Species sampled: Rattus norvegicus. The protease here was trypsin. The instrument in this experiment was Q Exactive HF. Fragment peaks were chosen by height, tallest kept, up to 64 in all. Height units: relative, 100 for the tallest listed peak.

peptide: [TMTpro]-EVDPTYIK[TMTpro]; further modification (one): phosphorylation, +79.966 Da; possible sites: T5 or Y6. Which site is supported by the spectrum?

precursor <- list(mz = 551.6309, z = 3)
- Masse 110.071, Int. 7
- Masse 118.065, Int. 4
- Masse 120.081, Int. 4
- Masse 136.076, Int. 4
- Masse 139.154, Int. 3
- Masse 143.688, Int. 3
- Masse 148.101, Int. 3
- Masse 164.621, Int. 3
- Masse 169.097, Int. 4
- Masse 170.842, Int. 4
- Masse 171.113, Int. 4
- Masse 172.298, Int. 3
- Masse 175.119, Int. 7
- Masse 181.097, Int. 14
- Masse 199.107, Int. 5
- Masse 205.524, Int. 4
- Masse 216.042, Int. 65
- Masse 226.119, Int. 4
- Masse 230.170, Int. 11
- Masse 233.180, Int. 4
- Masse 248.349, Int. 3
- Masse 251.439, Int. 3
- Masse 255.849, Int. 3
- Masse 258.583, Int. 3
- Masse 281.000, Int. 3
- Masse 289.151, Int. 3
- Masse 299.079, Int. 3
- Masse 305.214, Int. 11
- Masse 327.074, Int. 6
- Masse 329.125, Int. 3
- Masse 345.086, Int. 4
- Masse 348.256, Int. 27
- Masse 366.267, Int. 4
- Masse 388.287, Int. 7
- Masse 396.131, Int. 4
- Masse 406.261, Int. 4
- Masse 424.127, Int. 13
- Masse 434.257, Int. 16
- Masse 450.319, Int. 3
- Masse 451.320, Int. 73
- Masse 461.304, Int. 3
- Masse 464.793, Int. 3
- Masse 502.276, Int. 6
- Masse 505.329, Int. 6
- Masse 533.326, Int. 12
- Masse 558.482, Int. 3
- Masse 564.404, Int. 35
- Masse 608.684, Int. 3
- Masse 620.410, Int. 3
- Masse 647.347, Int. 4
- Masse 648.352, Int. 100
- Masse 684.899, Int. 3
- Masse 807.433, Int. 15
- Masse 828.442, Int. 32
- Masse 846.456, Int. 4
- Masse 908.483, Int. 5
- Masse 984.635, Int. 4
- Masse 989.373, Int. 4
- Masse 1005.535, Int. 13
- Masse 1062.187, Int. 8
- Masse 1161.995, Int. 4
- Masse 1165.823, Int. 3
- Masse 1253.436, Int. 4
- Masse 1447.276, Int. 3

Modification site Y6, peptide [TMTpro]-EVDPTY[Phospho]IK[TMTpro]. ion(s): y(3) at 807.433 and b(5) at 846.456 | fits: Y6 | does not fit: T5.

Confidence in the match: secure
Fragment assignments:
648.352	b(3)
451.320	y(1)
216.042	immonium Y(ph)
564.404	y(2)
828.442	b(5)-H2O
434.257	b(1)
807.433	y(3)
181.097	PT-H2O internal
1005.535	y(5)
533.326	b(2)
305.214	tag ion
327.074	TY[Phospho]-H2O internal
505.329	a(2)
908.483	y(4)
199.107	PT internal
171.113	PT-CO internal
136.076	immonium Y
406.261	a(1)
846.456	b(5)
345.086	TY[Phospho] internal